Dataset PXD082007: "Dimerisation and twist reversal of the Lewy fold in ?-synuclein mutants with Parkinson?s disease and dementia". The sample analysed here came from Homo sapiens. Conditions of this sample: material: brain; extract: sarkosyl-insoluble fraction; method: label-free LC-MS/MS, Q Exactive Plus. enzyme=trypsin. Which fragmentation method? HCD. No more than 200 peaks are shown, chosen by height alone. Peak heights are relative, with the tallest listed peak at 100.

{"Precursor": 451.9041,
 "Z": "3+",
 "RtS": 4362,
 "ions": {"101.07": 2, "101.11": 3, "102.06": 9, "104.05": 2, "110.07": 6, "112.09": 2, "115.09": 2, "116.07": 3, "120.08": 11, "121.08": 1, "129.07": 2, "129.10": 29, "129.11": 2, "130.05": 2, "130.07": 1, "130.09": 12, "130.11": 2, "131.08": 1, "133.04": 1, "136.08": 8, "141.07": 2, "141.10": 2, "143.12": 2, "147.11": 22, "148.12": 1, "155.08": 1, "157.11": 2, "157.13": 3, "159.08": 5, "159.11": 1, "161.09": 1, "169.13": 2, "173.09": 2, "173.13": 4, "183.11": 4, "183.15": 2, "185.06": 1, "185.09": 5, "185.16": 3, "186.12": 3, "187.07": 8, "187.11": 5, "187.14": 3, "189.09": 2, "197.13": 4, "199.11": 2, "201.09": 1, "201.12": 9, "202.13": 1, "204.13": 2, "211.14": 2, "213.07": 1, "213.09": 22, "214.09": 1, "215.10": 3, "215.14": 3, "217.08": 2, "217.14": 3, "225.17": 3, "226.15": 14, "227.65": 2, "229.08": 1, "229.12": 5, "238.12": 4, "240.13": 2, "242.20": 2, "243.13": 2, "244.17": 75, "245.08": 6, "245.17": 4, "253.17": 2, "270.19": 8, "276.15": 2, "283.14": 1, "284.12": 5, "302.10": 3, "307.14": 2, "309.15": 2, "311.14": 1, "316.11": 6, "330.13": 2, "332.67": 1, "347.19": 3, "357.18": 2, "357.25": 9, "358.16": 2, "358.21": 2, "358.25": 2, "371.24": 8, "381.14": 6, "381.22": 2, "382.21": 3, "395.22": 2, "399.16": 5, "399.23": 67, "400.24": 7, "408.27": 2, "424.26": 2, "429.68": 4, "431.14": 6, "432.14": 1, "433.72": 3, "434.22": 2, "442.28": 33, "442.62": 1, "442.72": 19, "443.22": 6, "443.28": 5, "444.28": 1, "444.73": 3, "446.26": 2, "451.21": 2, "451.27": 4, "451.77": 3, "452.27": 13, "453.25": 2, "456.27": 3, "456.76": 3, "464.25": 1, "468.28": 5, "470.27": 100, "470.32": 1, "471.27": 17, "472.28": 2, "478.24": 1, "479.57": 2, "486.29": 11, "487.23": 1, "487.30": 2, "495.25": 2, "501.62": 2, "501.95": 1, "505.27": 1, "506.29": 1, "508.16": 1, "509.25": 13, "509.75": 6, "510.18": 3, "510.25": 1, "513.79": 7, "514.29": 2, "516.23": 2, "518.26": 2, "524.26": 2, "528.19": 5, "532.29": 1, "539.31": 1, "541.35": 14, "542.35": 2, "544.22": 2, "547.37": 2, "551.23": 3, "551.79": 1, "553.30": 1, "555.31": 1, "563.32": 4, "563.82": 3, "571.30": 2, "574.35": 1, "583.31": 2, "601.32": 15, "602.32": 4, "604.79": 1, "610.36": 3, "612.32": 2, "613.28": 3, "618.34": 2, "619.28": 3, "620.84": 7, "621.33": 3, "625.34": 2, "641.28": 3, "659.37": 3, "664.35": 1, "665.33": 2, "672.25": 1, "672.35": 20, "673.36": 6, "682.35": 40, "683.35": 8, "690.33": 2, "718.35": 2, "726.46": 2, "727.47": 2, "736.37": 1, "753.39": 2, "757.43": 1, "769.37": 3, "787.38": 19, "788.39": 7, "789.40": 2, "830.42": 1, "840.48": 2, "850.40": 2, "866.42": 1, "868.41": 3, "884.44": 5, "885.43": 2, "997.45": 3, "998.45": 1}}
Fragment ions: {"147.11": "y1 +K", "244.17": "y2 +P", "357.25": "y3 +L", "486.29": "y4 +E", "601.32": "y5 +D", "672.35": "y6 +A", "787.38": "y7 +D", "884.44": "y8 +P", "442.72": "y8++", "478.24": "y9++ +A", "270.19": "b2 +RL", "399.23": "b3 +E", "470.27": "b4 +A", "682.35": "b6 +PD", "753.39": "b7 +A", "868.41": "b8 +D", "997.45": "b9 +E", "129.10": "y1-H2O", "130.09": "y1-NH3", "226.15": "y2-H2O", "468.28": "y4-H2O", "583.31": "y5-H2O", "769.37": "y7-H2O", "866.42": "y8-H2O", "433.72": "y8-H2O++", "253.17": "b2-NH3", "381.22": "b3-H2O", "382.21": "b3-NH3", "664.35": "b6-H2O", "665.33": "b6-NH3", "332.67": "b6-H2O++", "736.37": "b7-NH3", "850.40": "b8-H2O", "129.11": "a1", "242.20": "a2", "371.24": "a3", "442.28": "a4", "159.08": "internal DA-CO", "173.09": "internal EA-CO", "183.15": "internal LP-CO", "185.09": "internal PD-CO", "187.07": "internal DA", "201.09": "internal EA", "211.14": "internal LP", "213.09": "internal PD", "215.14": "internal LE-CO", "217.08": "internal DE-CO", "243.13": "internal LE", "245.08": "internal DE", "284.12": "internal APD", "302.10": "internal DAD", "316.11": "internal ADE", "358.16": "internal DEL", "431.14": "internal DADE", "528.19": "internal PDADE", "641.28": "internal PDADEL", "101.11": "imm. K", "102.06": "imm. E", "112.09": "imm. R-NH3", "148.12": "y1 13C", "214.09": "internal PD 13C", "245.17": "y2 13C", "358.25": "y3 13C", "400.24": "b3 13C", "434.22": "y8-H2O++ 13C", "443.22": "y8++ 13C", "471.27": "b4 13C", "472.28": "b4 13C2", "487.30": "y4 13C", "602.32": "y5 13C", "673.36": "y6 13C", "683.35": "b6 13C", "788.39": "y7 13C", "998.45": "b9 13C"}
First choice: RLEAPDADELPK (confidence 99%)
Modified residues: none; Elemental formula: C58H96N16O21; Calculated monoisotopic mass: 1352.6936 Da; Precursor mass error: -2.3 ppm; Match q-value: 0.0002; Protein: Aconitate hydratase, mitochondrial (ACO2, Q99798); Precursor neutral mass: 1352.690 Da; Peptide ends: one end was not made by the enzyme; Order not shown by the fragments: R1-L2